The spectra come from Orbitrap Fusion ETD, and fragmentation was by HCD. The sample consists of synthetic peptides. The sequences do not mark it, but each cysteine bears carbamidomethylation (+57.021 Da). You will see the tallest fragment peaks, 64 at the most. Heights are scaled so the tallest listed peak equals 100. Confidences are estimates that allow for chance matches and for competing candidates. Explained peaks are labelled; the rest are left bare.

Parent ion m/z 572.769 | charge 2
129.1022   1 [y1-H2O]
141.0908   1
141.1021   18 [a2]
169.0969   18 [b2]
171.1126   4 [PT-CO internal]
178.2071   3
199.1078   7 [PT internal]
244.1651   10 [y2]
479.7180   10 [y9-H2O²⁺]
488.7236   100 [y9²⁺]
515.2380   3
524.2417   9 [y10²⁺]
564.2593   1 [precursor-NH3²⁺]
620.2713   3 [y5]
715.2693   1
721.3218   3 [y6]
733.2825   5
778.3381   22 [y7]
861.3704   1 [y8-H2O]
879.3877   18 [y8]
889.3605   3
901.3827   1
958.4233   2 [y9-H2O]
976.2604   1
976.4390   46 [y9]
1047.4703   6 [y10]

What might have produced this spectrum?
PAPTGTSCEPK
Confidence in the match: secure, 99%
Other possibilities: none found

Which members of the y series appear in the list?
y2, y5, y6, y7, y8, y9 and y10.

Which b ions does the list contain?
b2.